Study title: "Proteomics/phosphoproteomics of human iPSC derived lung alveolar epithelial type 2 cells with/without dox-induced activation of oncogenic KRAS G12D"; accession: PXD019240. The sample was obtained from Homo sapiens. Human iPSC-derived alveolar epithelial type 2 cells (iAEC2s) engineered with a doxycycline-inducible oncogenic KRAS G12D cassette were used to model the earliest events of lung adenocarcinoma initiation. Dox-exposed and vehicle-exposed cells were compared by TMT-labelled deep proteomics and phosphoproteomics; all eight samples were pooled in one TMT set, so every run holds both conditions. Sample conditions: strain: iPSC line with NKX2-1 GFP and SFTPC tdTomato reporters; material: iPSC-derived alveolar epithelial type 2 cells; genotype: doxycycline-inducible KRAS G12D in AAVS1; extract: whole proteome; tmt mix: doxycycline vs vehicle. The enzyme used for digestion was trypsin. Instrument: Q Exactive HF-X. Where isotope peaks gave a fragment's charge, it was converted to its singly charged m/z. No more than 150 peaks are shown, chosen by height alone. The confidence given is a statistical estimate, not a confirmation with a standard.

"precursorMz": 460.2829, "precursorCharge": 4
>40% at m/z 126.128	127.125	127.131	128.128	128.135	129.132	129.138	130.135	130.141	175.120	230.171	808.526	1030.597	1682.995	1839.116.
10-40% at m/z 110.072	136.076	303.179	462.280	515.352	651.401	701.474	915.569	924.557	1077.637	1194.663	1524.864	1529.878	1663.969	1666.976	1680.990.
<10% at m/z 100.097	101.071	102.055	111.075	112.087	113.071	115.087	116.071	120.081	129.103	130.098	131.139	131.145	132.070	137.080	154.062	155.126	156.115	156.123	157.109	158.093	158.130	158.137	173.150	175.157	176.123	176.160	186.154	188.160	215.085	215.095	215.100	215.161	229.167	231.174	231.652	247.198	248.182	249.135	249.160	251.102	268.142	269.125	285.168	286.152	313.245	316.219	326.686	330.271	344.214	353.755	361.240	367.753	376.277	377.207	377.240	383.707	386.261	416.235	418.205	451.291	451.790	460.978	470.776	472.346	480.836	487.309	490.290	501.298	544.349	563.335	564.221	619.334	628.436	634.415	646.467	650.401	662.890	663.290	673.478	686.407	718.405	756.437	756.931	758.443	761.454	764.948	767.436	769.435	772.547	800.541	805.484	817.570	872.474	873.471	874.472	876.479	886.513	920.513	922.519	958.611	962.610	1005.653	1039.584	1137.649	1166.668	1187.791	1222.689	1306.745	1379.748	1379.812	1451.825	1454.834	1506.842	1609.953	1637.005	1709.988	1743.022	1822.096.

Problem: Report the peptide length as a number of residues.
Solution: 9 amino acid residues.

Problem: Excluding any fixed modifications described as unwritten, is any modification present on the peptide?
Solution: Yes, modified as follows: a TMT 6/10/11-plex tag on the N-terminus, a TMT 6/10/11-plex tag on K2 and a TMT 6/10/11-plex tag on K8.

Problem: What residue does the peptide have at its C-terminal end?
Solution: Arginine, written R.

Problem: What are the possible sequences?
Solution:
  (tmt)-NK(tmt)VDDYIK(tmt)R - 99%

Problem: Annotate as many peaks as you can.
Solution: 112.087 = immonium R-NH3, 126.128 = reporter, 127.125 = reporter, 127.131 = reporter, 128.128 = reporter, 128.135 = reporter, 129.132 = reporter, 129.138 = reporter, 130.135 = reporter, 130.141 = reporter, 131.139 = reporter, 131.145 = reporter, 136.076 = immonium Y, 137.080 = immonium Y M+1, 157.109 = y1-H2O, 158.093 = y1-NH3, 175.120 = y1, 176.123 = y1 M+1, 230.171 = intact tag, 231.174 = intact tag M+1, 285.168 = y7 4+, 316.219 = a1, 344.214 = b1, 462.280 = y5 2+, 515.352 = y2-NH3, 628.436 = y3-NH3, 634.415 = YIK(tmt) internal, 673.478 = a2, 701.474 = b2, 772.547 = a3, 800.541 = b3, 808.526 = y4, 915.569 = b4, 1030.597 = b5, 1137.649 = y7, 1306.745 = b7